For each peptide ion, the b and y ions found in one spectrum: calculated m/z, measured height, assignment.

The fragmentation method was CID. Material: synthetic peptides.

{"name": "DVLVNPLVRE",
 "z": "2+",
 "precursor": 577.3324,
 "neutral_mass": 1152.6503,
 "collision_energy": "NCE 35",
 "x": [1006.604, 939.562, 850.503, 826.478, 751.435, 727.410, 613.367, 541.298, 516.314, 503.806, 470.285, 427.255, 413.743, 403.230, 364.208, 328.187, 304.162, 215.103],
 "int": [40, 120, 180, 270, 30, 999, 340, 140, 10, 110, 390, 380, 10, 40, 20, 340, 180, 100],
 "ion": ["b9", "y8", "b8", "y7", "b7", "y6", "y5", "b5", "y4", "b9^2", "y8^2", "b4", "y7^2", "y3", "y6^2", "b3", "y2", "b2"]}

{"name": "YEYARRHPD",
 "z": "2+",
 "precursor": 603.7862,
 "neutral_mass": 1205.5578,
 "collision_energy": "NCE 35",
 "x": [1043.502, 976.475, 839.416, 751.396, 683.315, 680.359, 537.267, 527.214, 524.258, 522.255, 488.741, 457.733, 456.177, 420.212, 376.202, 368.156, 293.113, 231.098],
 "int": [50, 10, 140, 20, 70, 60, 220, 150, 150, 120, 410, 999, 40, 30, 20, 70, 40, 150],
 "ion": ["y8", "b7", "b6", "y6", "b5", "y5", "b8^2", "b4", "y4", "y8^2", "b7^2", "y7^2", "b3", "b6^2", "y6^2", "y3", "b2", "y2"]}

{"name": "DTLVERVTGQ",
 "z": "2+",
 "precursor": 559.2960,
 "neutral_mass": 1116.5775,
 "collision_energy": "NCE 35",
 "x": [971.516, 914.494, 901.510, 813.446, 788.426, 714.378, 689.358, 501.783, 486.261, 457.751, 451.259, 429.234, 404.214, 394.717, 357.693, 330.166, 305.146, 217.082, 204.098],
 "int": [250, 999, 120, 420, 519, 140, 859, 50, 180, 20, 210, 290, 90, 40, 20, 200, 180, 40, 290],
 "ion": ["b9", "b8", "y8", "b7", "y7", "b6", "y6", "y9^2", "b9^2", "b8^2", "y8^2", "b4", "y4", "y7^2", "b6^2", "b3", "y3", "b2", "y2"]}

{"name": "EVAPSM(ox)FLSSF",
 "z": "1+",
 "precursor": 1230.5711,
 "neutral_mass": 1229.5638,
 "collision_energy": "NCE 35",
 "x": [1065.492, 1002.460, 978.460, 931.423, 891.428, 778.344, 747.338, 631.276, 600.303],
 "int": [190, 529, 120, 999, 210, 60, 30, 30, 20],
 "ion": ["b10", "y9", "b9", "y8", "b8", "b7", "y6", "b6", "y5"]}

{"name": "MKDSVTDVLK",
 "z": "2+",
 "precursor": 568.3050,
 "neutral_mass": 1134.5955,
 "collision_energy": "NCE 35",
 "x": [1004.562, 989.497, 876.467, 777.345, 761.440, 674.408, 662.318, 575.340, 561.270, 502.785, 495.252, 474.292, 462.202, 375.170, 359.265, 260.197],
 "int": [70, 90, 999, 130, 250, 70, 20, 90, 60, 220, 10, 40, 20, 110, 130, 160],
 "ion": ["y9", "b9", "y8", "b7", "y7", "y6", "b6", "y5", "b5", "y9^2", "b9^2", "y4", "b4", "b3", "y3", "y2"]}

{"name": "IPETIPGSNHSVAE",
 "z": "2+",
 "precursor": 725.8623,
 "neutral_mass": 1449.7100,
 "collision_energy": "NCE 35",
 "x": [1240.580, 1232.627, 1133.559, 1111.538, 1046.526, 1010.490, 909.468, 897.406, 800.353, 743.332, 708.393, 669.320, 656.300, 652.336, 651.371, 616.817, 567.283, 556.273, 554.318, 542.257, 523.767, 449.207, 441.234, 340.187],
 "int": [30, 10, 20, 50, 30, 50, 20, 999, 20, 20, 180, 270, 20, 350, 100, 140, 110, 10, 220, 30, 40, 20, 110, 20],
 "ion": ["y12", "b12", "b11", "y11", "b10", "y10", "b9", "y9", "y8", "y7", "b7", "y13^2", "y6", "b13^2", "b6", "b12^2", "b11^2", "y11^2", "b5", "y5", "b10^2", "y9^2", "b4", "b3"]}

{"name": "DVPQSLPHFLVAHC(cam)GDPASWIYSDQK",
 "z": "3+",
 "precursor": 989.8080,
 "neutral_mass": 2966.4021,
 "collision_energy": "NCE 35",
 "x": [1377.161, 1347.126, 1264.605, 1221.089, 1194.579, 1164.565, 1134.594, 971.467, 917.415, 887.422, 867.881, 832.362, 640.294],
 "int": [350, 100, 350, 150, 400, 999, 100, 300, 50, 250, 50, 100, 100],
 "ion": ["y24^2", "b24^2", "y22^2", "y21^2", "y10", "b21^2", "b10", "b18^2", "y16^2", "b16^2", "y15^2", "y14^2", "y5"]}

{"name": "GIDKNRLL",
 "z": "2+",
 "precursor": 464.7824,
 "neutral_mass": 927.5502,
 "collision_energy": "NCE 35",
 "x": [797.463, 758.452, 684.379, 643.425, 528.278, 515.330, 436.272, 414.235, 401.287, 399.235, 379.730, 342.693, 322.216, 286.140, 245.186, 171.113],
 "int": [10, 629, 70, 310, 40, 759, 200, 30, 130, 360, 999, 380, 300, 70, 50, 140],
 "ion": ["b7", "y6", "b6", "y5", "b5", "y4", "y7^2", "b4", "y3", "b7^2", "y6^2", "b6^2", "y5^2", "b3", "y2", "b2"]}

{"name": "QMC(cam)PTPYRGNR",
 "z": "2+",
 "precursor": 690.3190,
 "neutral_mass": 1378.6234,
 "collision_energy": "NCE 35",
 "x": [1205.519, 1120.532, 1091.476, 1034.455, 960.501, 863.448, 762.401, 665.348, 626.290, 618.237, 603.263, 560.769, 546.242, 517.190, 502.284, 480.754, 432.228, 420.137, 381.704, 346.183, 260.106],
 "int": [764, 118, 88, 235, 470, 59, 294, 264, 441, 147, 264, 999, 59, 29, 59, 529, 29, 353, 118, 353, 147],
 "ion": ["b10", "y9", "b9", "b8", "y8", "y7", "y6", "y5", "y10^2", "b5", "b10^2", "y9^2", "b9^2", "b4", "y4", "y8^2", "y7^2", "b3", "y6^2", "y3", "b2"]}